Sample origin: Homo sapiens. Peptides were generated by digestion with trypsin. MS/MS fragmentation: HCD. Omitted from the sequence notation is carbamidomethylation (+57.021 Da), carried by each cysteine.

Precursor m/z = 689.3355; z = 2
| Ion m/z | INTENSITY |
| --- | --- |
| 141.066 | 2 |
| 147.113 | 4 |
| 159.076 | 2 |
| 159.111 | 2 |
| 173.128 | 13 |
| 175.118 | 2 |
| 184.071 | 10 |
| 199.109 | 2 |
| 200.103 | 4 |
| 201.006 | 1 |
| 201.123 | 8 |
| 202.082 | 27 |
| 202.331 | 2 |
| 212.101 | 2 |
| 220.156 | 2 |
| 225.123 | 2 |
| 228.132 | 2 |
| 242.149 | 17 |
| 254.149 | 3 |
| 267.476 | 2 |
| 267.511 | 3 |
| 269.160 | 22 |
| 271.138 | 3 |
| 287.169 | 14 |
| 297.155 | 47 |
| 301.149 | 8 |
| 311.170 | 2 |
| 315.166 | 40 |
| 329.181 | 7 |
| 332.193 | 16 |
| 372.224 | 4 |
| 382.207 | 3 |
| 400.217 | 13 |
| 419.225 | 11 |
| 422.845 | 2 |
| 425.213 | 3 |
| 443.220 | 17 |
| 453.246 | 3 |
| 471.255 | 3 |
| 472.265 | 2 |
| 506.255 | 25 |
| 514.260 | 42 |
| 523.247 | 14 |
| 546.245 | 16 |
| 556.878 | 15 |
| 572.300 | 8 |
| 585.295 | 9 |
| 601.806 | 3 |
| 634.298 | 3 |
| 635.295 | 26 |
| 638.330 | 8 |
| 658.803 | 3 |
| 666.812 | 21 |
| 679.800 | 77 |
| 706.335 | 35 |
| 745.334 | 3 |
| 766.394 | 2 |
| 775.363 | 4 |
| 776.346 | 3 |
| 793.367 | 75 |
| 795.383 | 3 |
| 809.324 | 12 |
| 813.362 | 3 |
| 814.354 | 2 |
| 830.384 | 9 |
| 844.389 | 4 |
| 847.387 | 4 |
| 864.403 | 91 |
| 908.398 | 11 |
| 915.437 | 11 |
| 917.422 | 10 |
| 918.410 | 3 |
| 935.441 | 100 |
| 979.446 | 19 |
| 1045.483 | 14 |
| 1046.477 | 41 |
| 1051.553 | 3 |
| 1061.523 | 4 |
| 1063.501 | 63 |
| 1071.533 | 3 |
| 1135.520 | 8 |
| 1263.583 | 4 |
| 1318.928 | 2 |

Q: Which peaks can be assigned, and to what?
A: 147.113 = y1, 332.193 = y3, 419.225 = y4, 506.255 = y5, 635.295 = y6, 706.335 = y7, 793.367 = y8, 864.403 = y9, 935.441 = y10, 1063.501 = y11, 202.082 = b2, 315.166 = b3, 443.220 = b4, 514.260 = b5, 585.295 = b6, 1046.477 = b11, 775.363 = y8-H2O, 776.346 = y8-NH3, 917.422 = y10-H2O, 918.410 = y10-NH3, 1045.483 = y11-H2O, 523.247 = y11-H2O²⁺, 184.071 = b2-H2O, 297.155 = b3-H2O, 425.213 = b4-H2O, 287.169 = a3, 141.066 = AS-H2O internal, 159.076 = AS internal, 173.128 = SI-CO internal, 200.103 = QA internal, 201.123 = SI internal, 242.149 = IQ internal, 271.138 = QAA internal, 301.149 = AASA internal, 311.170 = SIQ-H2O internal, 329.181 = SIQ internal, 400.217 = SIQA internal

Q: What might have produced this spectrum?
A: (+43.01)-ASIQAASAESSGQK, 0.99